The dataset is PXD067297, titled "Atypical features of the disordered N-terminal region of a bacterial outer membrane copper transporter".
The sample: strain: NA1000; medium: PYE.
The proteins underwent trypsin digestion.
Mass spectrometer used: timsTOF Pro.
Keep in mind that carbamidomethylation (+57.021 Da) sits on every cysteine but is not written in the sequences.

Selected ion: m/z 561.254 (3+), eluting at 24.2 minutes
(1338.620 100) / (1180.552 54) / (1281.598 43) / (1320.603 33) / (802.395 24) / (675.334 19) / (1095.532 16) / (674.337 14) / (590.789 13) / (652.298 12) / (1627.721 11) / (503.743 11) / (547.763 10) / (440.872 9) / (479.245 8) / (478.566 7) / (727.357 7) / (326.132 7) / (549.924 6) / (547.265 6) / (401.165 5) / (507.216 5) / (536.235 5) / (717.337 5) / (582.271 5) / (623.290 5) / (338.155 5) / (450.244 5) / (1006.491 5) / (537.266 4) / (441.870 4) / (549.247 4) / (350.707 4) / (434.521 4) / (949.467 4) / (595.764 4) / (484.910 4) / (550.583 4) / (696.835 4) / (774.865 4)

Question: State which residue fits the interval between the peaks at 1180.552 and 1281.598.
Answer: Observed difference: 101.046. Matching residue: threonine (T). Residue mass: 101.048.

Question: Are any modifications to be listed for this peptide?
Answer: Modifications to report: none.

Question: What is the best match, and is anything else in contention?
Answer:
#1 DDLGTSSGFQSHQFR, 99%

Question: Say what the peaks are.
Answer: y12 at 1338.620; y10 at 1180.552; y11 at 1281.598; y12-H2O at 1320.603; y6 at 802.395; y5 at 674.337; y10++ at 590.789; y8++ at 503.743; b3-H2O at 326.132; y9++ at 547.265; b4 at 401.165; y13-H2O++ at 717.337; y10-NH3++ at 582.271; y3 at 450.244; y8 at 1006.491; y7 at 949.467; y14-H2O++ at 774.865

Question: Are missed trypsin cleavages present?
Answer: No.

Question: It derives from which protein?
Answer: Tryptophan 2,3-dioxygenase (kynA, Q9A4E8), residues 99 to 113.

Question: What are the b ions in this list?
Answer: b4.

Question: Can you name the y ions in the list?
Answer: y3, y5, y6, y7, y8, y9, y10, y11 and y12.